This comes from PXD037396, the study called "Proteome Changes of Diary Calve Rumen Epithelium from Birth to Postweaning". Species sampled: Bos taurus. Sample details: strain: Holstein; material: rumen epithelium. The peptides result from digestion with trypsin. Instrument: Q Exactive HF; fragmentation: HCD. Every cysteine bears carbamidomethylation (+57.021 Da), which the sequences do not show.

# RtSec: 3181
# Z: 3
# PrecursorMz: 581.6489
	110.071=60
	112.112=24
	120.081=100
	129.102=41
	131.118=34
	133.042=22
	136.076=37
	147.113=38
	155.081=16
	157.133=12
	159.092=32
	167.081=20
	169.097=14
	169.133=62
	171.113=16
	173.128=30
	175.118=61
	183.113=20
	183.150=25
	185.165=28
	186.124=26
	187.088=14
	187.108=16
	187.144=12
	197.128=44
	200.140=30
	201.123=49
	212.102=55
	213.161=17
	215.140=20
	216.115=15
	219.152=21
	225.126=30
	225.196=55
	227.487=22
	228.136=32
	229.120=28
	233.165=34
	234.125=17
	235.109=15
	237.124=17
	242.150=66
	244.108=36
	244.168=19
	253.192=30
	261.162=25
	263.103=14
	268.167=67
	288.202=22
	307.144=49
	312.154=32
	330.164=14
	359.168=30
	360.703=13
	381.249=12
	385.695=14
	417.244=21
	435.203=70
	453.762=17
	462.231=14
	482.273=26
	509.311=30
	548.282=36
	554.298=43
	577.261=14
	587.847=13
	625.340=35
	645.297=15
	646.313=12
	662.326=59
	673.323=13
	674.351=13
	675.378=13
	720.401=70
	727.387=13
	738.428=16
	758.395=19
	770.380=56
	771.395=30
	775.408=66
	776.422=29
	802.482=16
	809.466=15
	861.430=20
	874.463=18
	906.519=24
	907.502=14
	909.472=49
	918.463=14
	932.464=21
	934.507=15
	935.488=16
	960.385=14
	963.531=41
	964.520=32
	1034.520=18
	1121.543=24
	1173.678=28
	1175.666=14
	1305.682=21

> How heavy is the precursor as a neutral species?
1741.925 Da, where the mass equals 3 times (m/z − 1.00728).

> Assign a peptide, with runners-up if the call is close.
LQPVALSCVLNIGACK (prob. 99%)

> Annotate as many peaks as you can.
  129.102 y1-H2O
  133.042 imm C(cam)
  147.113 y1
  225.126 b2-NH3
  242.150 b2
  307.144 y2
  435.203 y4
  509.311 b5
  548.282 y5
  645.297 y6-NH3
  662.326 y6
  758.395 y7-NH3
  775.408 y7
  1034.520 y9
  1121.543 y10
  1305.682 y12

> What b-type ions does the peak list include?
b2 and b5.

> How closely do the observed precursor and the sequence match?
The calculated m/z comes out at 581.6479, for an error of +1.7 ppm.

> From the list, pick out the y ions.
y1, y2, y4, y5, y6, y7, y9, y10 and y12.

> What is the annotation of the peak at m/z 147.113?
Identity of m/z 147.113: y1 - the last residue (K), charge 1+.